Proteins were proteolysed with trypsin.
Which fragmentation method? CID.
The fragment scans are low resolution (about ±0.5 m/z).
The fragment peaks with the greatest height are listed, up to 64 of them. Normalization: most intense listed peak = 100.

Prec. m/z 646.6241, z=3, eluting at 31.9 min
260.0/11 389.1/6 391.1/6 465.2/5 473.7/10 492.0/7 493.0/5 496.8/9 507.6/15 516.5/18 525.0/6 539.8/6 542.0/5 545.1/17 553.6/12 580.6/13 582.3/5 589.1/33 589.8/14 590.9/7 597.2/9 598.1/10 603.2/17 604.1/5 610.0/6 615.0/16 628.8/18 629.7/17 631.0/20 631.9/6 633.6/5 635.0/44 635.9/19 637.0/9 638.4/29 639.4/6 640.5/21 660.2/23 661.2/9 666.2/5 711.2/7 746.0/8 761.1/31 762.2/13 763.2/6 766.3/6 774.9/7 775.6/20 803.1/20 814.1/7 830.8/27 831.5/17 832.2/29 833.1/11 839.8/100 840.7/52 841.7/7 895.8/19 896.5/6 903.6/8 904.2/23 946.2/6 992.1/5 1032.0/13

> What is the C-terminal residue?
K = lysine.

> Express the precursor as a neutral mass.
1936.850 Da, where the mass equals 3 times (m/z − 1.00728).

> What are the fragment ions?
589.1	y5
660.2	y6
761.1	y7
832.2	y8
992.1	y9
496.8	y9(2+)
589.8	y11(2+)
839.8	y15(2+)
904.2	y16(2+)
260.0	b2
946.2	b8
473.7	b8(2+)
553.6	b9(2+)
896.5	b16(2+)
830.8	y15-H2O(2+)
615.0	b5-NH3
666.2	b12-H2O(2+)
775.6	b14(2+) or y14(2+)
640.5	precursor-H2O(3+)
661.2	y6 M+1
762.2	y7 M+1
833.1	y8 M+1

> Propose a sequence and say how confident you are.
MQEENKDAC(+57.02)ATAEALEK
Estimated probability: 99%
Competing matches: -